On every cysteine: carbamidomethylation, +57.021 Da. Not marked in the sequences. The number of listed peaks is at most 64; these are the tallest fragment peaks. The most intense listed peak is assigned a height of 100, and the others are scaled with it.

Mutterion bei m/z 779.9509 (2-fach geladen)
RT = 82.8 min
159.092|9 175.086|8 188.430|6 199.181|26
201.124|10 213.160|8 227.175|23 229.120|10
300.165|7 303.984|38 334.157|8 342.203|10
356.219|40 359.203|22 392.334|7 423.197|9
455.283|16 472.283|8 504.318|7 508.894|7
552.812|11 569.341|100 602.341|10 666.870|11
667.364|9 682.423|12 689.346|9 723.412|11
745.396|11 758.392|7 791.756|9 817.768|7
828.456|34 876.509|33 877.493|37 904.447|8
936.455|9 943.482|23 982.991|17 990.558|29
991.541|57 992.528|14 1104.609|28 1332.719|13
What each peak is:
ion	m/z
y5	569.34
y9	991.54
b3	356.22
b8	877.49
y8	876.51
b9	990.56
y10	1104.61
a2	199.18
b2	227.18
y3	359.20
b4	455.28
y12	1332.72
y6	682.42
y13(2+)	723.41
y12(2+)	666.87
y10(2+)	552.81
internal EV	229.12
y11(2+)	602.34
internal EV-CO	201.12
internal LEV	342.20
internal IDGH	423.20
internal VI	213.16
y4	472.28
Best hit: LLEVIDGHIPLPSR
Estimated confidence: near certain, 99%
Formula: C71H119N19O20; Precursor error: -0.4 ppm; Cleavages seen: 10 of 13; Residues whose order the peaks leave open: G7-H8, P12-R14

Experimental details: The sample was prepared from Danio rerio. Conditions of this sample: material: photoreceptor outer segments (retina); genotype: bbs1 knockout; time: adult, 5 months; extract: sucrose gradient enriched outer segments. The enzyme used for digestion was trypsin. Mass spectrometer Q Exactive HF, fragmentation HCD.